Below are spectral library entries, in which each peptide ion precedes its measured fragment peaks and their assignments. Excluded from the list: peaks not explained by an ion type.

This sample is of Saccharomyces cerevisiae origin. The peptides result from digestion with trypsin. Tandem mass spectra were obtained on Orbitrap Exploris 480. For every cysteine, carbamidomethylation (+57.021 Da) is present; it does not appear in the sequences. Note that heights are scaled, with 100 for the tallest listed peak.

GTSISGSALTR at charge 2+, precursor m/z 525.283
'131.082': 6 [a2], '141.066': 3 [b2-H2O], '159.077': 6 [b2], '173.129': 19 [int SI-CO], '175.119': 5 [y1], '201.124': 5 [int SI], '228.098': 22 [b3-H2O], '246.109': 3 [b3],
'259.140': 2 [y2-NH3], '276.167': 2 [y2], '288.155': 2 [int SIS], '303.130': 1 [int SGSA], '337.187': 1 [y7-H2O(2+)], '341.183': 3 [b4-H2O], '372.224': 1 [y3-NH3], '389.252': 2 [y3],
'437.243': 5 [y9-H2O(2+)], '460.288': 4 [y4], '547.320': 6 [y5], '604.342': 32 [y6], '673.365': 4 [y7-H2O], '691.375': 100 [y7], '804.460': 12 [y8], '873.482': 1 [y9-H2O],
'891.490': 14 [y9]
How sure: 0.99

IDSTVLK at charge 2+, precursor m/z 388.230
'129.102': 59 [y1-H2O], '130.087': 25 [y1-NH3], '147.113': 42 [y1], '201.123': 32 [a2], '229.118': 20 [b2], '242.187': 10 [y2-H2O], '260.197': 53 [y2], '286.104': 30 [int DST-H2O],
'288.157': 15 [a3], '304.116': 14 [int DST], '359.267': 12 [y3], '403.181': 23 [int DSTV], '547.347': 46 [y5], '644.370': 15 [y6-H2O], '662.374': 100 [y6]
How sure: 0.99

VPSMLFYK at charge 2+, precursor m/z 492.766
'104.053': 7 [imm M], '120.081': 9 [imm F], '129.103': 19 [y1-H2O], '130.087': 13 [y1-NH3], '136.076': 14 [imm Y], '147.113': 27 [y1], '157.098': 16 [int PS-CO], '167.082': 4 [int PS-H2O],
'169.134': 24 [a2], '185.092': 19 [int PS], '197.129': 20 [b2], '219.080': 6 [int SM], '261.160': 5 [int LF], '298.122': 10 [int PSM-H2O], '310.177': 28 [y2], '316.133': 16 [int PSM],
'332.164': 16 [int SML], '392.202': 4 [int MLF], '429.217': 15 [int PSML], '443.231': 88 [y7(2+)], '457.245': 23 [y3], '479.233': 7 [int SMLF], '570.329': 17 [y4], '576.285': 11 [int PSMLF],
'701.371': 30 [y5], '739.350': 5 [int PSMLFY], '770.394': 4 [y6-H2O], '788.403': 100 [y6], '885.455': 39 [y7]
How sure: 0.99

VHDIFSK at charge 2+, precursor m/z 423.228
'110.071': 71 [imm H], '120.081': 44 [imm F], '129.102': 73 [y1-H2O], '130.086': 34 [y1-NH3], '147.113': 48 [y1], '201.124': 12 [int DI-CO], '209.140': 18 [a2], '216.136': 13 [y2-H2O],
'229.119': 11 [int DI], '234.145': 37 [y2], '237.135': 50 [b2], '253.093': 27 [int HD], '352.161': 19 [b3], '366.179': 13 [int HDI], '373.695': 100 [y6(2+)], '381.216': 20 [y3],
'494.295': 10 [y4], '513.243': 10 [int HDIF], '609.326': 40 [y5], '746.385': 13 [y6]
How sure: 0.99

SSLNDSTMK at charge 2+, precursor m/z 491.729
'104.053': 3 [imm M], '129.102': 19 [y1-H2O], '130.087': 9 [y1-NH3], '147.077': 49 [a2], '147.113': 18 [y1], '157.062': 7 [b2-H2O], '173.129': 35 [int SL-CO], '175.072': 30 [b2],
'183.114': 4 [int SL-H2O], '201.124': 6 [int SL], '228.134': 5 [int LN], '230.077': 6 [int ND], '260.143': 3 [y2-H2O], '270.146': 12 [b3-H2O], '278.154': 15 [y2], '343.163': 5 [int LND],
'379.201': 10 [y3], '404.700': 3 [y7(2+)], '466.234': 26 [y4], '581.262': 27 [y5], '677.290': 4 [y6-H2O], '678.279': 19 [y6-NH3], '695.304': 100 [y6], '791.361': 3 [y7-NH3],
'808.387': 49 [y7], '895.422': 10 [y8]
How sure: 0.99